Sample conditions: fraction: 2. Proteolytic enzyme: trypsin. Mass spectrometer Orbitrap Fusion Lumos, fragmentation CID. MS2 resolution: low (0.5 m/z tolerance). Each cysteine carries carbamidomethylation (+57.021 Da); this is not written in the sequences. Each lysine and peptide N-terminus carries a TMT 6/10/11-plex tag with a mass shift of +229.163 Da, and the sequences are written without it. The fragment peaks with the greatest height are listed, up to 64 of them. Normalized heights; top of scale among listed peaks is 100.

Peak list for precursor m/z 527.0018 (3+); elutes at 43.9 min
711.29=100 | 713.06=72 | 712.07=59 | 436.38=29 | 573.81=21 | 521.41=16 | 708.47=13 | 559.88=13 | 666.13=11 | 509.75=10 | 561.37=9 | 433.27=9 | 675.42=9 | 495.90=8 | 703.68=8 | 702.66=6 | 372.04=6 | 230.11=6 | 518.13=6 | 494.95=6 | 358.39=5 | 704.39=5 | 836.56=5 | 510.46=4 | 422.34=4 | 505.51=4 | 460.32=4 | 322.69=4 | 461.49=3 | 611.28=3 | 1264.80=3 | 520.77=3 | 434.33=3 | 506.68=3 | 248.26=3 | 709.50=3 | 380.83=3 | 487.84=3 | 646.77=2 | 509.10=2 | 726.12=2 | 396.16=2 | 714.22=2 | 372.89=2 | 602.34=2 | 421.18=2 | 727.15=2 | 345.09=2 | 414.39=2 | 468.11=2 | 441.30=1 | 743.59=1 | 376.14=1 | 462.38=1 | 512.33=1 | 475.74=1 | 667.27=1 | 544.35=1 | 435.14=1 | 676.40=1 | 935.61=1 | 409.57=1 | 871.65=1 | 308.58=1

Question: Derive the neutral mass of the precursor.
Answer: 1577.984 Da, found by subtracting 1.00728 from the m/z and multiplying the difference by 3.

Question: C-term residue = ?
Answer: K, that is, lysine.

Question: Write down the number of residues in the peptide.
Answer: 8 residues long.

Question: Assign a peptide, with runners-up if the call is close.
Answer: GKVQFQGK
P(correct): 0.99

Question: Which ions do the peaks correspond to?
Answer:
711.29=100 ? | 713.06=72 ? | 712.07=59 ? | 436.38=29 b4(2+) | 573.81=21 b6(2+) | 521.41=16 parent-H2O(3+) | 708.47=13 y4 | 559.88=13 ? | 666.13=11 ? | 509.75=10 b5(2+) | 561.37=9 y3 | 433.27=9 y2 | 675.42=9 ? | 495.90=8 ? | 703.68=8 ? | 702.66=6 ? | 372.04=6 ? | 230.11=6 ? | 518.13=6 ? | 494.95=6 ? | 358.39=5 y1-H2O | 704.39=5 ? | 836.56=5 y5 | 510.46=4 ? | 422.34=4 ? | 505.51=4 ? | 460.32=4 ? | 322.69=4 b2(2+) | 461.49=3 ? | 611.28=3 ? | 1264.80=3 ? | 520.77=3 ? | 434.33=3 y2 M+1 | 506.68=3 ? | 248.26=3 ? | 709.50=3 y4 M+1 | 380.83=3 ? | 487.84=3 ? | 646.77=2 ? | 509.10=2 ? | 726.12=2 ? | 396.16=2 ? | 714.22=2 ? | 372.89=2 ? | 602.34=2 ? | 421.18=2 ? | 727.15=2 ? | 345.09=2 ? | 414.39=2 ? | 468.11=2 ? | 441.30=1 ? | 743.59=1 ? | 376.14=1 ? | 462.38=1 ? | 512.33=1 ? | 475.74=1 ? | 667.27=1 ? | 544.35=1 ? | 435.14=1 ? | 676.40=1 ? | 935.61=1 y6 | 409.57=1 ? | 871.65=1 ? | 308.58=1 ?

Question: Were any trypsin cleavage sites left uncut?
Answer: After K2; 1 in total.

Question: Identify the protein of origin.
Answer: Lupus La protein (SSB, P05455), residues 353 to 360.

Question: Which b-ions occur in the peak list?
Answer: b2, b4, b5 and b6.

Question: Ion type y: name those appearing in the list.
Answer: y2, y3, y4, y5 and y6.